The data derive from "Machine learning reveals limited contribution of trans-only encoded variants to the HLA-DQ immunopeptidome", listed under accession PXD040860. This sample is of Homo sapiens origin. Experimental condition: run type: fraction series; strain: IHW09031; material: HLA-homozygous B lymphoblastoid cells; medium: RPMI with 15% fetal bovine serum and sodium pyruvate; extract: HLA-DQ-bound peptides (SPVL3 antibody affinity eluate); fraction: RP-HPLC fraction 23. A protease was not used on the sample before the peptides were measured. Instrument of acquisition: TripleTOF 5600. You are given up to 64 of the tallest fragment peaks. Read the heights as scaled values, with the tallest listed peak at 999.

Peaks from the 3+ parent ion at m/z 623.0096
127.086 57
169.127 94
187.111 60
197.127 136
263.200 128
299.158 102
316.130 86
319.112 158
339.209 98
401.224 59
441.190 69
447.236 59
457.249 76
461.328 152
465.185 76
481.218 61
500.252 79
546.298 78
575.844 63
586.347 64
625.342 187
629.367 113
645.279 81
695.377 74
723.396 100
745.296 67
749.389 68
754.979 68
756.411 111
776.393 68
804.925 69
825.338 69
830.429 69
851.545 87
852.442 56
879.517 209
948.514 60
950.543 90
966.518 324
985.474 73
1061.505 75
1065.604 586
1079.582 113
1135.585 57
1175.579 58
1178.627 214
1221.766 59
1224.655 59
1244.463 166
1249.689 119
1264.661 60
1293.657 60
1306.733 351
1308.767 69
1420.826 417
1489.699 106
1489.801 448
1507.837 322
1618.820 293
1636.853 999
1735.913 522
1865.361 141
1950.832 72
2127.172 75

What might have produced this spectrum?
VPLYRHIADLAGNSEVI (high, 99%)

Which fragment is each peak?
[(197.13, "b2"), (629.37, "b5"), (879.52, "b7"), (950.54, "b8"), (1065.60, "b9"), (1249.69, "b11"), (1306.73, "b12"), (1489.80, "b14-H2O"), (1618.82, "b15-H2O"), (1636.85, "b15"), (1735.91, "b16")]